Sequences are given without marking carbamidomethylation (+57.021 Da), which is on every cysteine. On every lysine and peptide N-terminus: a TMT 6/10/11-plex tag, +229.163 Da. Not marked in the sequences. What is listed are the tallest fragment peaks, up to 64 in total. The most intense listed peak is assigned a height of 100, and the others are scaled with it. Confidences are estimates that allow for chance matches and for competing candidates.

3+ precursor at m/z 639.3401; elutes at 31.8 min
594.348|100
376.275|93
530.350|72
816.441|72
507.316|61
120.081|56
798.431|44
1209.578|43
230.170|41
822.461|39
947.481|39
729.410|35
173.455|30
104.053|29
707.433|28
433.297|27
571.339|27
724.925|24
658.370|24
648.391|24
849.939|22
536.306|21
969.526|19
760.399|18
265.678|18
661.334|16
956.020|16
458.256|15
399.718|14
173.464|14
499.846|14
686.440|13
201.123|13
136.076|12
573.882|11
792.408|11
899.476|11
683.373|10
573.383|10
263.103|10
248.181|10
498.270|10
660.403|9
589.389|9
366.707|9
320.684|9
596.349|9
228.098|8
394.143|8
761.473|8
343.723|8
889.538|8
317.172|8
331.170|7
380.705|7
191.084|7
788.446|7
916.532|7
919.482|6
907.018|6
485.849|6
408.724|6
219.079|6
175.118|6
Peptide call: NNLSASMFDLSMK (confidence 99%)
Formula: C77[13C]8H140N18[15N]2O25S2
Precursor error: +1.9 ppm
Share of listed intensity explained: 60%
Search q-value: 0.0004
Explained peaks: 376.275 y1 +K, 507.316 y2 +M, 594.348 y3 +S, 707.433 y4 +L, 822.461 y5 +D, 969.526 y6 +F, 458.256 b2 +NN, 571.339 b3 +L, 658.370 b4 +S, 729.410 b5 +A, 816.441 b6 +S, 947.481 b7 +M, 1209.578 b9 +FD, 798.431 b6-H2O, 788.446 a6, 919.482 a7, 191.084 internal SM-CO, 201.123 internal LS, 219.079 internal SM, 263.103 internal FD, 394.143 internal MFD, 104.053 imm M, 120.081 imm F, 230.170 cleaved tag

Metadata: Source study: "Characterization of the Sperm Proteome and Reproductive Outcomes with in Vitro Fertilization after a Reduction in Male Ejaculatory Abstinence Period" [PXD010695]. The biological source of the sample is Homo sapiens. Experimental condition: material: sperm from semen; clinical group: normal. Protease: trypsin. Fragmentation was carried out by HCD, with Orbitrap Fusion as the instrument.